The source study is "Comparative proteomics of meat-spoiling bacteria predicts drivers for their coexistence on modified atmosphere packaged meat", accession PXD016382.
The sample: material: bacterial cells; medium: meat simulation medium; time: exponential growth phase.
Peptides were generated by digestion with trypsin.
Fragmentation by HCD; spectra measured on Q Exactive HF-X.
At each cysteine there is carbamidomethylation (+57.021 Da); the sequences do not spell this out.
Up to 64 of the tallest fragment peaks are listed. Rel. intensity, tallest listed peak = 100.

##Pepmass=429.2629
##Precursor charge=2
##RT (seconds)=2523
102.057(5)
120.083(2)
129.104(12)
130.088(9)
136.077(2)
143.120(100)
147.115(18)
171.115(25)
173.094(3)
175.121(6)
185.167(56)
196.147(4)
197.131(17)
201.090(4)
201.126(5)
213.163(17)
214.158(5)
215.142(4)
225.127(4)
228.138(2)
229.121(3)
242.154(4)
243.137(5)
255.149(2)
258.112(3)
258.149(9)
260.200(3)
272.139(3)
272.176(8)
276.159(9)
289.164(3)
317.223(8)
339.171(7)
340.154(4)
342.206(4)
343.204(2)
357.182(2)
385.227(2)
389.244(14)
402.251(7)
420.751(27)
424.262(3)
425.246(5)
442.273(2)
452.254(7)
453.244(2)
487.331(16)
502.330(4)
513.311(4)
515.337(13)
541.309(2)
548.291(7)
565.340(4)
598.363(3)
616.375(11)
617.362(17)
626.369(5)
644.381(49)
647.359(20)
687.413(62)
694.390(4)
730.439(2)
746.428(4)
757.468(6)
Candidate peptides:
  GIAEGLGIK [75%]
  GLAEGLGIK [25%]
Leucine and isoleucine cannot be told apart here.
Measured neutral mass: 856.511 Da
Fragment ions for the first candidate: 147.115 = y1 +K | 260.200 = y2 +I | 317.223 = y3 +G | 487.331 = y5 +GL | 616.375 = y6 +E | 687.413 = y7 +A | 171.115 = b2 +GI | 242.154 = b3 +A | 541.309 = b6 +EGL | 129.104 = y1-H2O | 130.088 = y1-NH3 | 598.363 = y6-H2O | 143.120 = a2 | 214.158 = a3 | 513.311 = a6 | 420.751 = precursor-NH3++ | 173.094 = internal AE-CO | 201.090 = internal AE | 228.138 = internal GLG | 258.112 = internal AEG | 357.182 = internal EGLG | 102.057 = immonium E